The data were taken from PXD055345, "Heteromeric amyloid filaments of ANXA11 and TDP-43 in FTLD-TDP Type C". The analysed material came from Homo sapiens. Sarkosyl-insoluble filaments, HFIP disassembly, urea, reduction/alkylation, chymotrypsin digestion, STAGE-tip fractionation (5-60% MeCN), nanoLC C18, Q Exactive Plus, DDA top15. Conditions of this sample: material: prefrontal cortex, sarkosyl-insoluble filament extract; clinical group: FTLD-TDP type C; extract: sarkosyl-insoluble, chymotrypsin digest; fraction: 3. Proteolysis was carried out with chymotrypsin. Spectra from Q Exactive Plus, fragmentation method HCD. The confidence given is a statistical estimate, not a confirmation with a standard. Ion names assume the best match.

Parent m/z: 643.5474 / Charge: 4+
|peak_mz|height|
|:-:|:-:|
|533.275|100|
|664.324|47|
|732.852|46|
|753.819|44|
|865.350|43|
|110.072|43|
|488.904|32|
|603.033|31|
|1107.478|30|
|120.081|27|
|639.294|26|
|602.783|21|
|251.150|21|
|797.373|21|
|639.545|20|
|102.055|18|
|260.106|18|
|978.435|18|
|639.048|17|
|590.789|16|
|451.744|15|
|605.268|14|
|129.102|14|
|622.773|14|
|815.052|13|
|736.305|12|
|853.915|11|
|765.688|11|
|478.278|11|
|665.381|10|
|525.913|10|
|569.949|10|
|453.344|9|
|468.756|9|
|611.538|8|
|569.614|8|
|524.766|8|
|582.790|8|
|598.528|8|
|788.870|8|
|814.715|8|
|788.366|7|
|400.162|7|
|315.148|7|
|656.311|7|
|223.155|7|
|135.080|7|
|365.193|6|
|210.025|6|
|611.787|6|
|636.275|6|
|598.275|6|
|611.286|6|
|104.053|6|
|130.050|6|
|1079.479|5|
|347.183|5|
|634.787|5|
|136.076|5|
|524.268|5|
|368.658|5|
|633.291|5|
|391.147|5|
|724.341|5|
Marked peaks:
468.756 y7 2+
533.275 y8 2+
590.789 y9 2+
664.324 y10 2+
732.852 y11 2+
488.904 y11 3+
797.373 y12 2+
853.915 y13 2+
569.614 y13 3+
656.311 y15 3+
765.688 y18 3+
814.715 y19 3+
611.286 y19 4+
130.050 b1
605.268 b5
736.305 b6
368.658 b6 2+
865.350 b7
978.435 b8
1107.478 b9
622.773 b10 2+
753.819 b12 2+
636.275 b15 3+
524.268 y8-H2O 2+
524.766 y8-NH3 2+
724.341 y11-NH3 2+
788.366 y12-H2O 2+
102.055 a1
1079.479 a9
639.048 precursor-H2O 4+
639.294 precursor-NH3 4+
400.162 int. HFD
104.053 imm M
110.072 imm H
120.081 imm F
136.076 imm Y
569.949 y13 3+ M+1
611.538 y19 4+ M+1
611.787 y19 4+ M+2
639.545 precursor-NH3 4+ M+1
788.870 y12-H2O 2+ M+1
815.052 y19 3+ M+1
Likeliest peptide: (ac)-SFGRDMELEHFDERDKAQRY (0.99)
PTMs: acetylation on the N-terminus
Calculated mass: 2570.1608 Da
Mass error: -0.1 ppm
Bond coverage: 12 of 19
Stretches of unproven order: G3-D5, R14-D15, K16-Y20